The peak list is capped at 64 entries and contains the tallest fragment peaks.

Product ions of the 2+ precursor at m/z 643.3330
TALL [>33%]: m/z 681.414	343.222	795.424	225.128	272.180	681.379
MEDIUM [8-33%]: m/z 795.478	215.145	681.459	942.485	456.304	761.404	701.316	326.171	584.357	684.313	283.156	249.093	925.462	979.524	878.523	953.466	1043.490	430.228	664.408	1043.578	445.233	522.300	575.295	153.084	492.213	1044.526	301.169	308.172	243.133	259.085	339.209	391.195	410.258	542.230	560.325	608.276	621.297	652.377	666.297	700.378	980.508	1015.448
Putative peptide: ELTM(+15.99)NPQLAPR (99%)
Modified residues: oxidation on M4; Chemical formula: C54H92N16O18S; Precursor error: +1.4 ppm; Share of listed intensity explained: 55%; Cleavages seen: 8 of 10; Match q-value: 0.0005; Measured neutral mass: 1284.651 Da; Stretches of unproven order: E1-L2, P10-R11
Interpreted peaks:
215.145	a2+
225.128	b2-H2O+
243.133	b2+
249.093	internal TM(+15.99)
272.180	y2+
326.171	b3-H2O+
339.209	internal PQL
343.222	y3+
456.304	y4+
584.357	y5+
664.408	y6-NH3+
681.414	y6+
684.313	b6-H2O+
795.424	y7+
925.462	b8-H2O+
942.485	y8+
1043.490	y9+

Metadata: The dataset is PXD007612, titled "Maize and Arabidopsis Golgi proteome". Species listed for the study: Arabidopsis thaliana and Zea mays. The study compares the proteomes of ER and Golgi membranes isolated by flotation centrifugation from etiolated maize coleoptiles and young Arabidopsis leaves, focusing on cell wall synthesis enzymes. Maize Golgi membranes were further separated by free-flow electrophoresis into fractions to examine how the proteins are distributed across them. The protease used was trypsin. The spectra were recorded on TripleTOF 5600.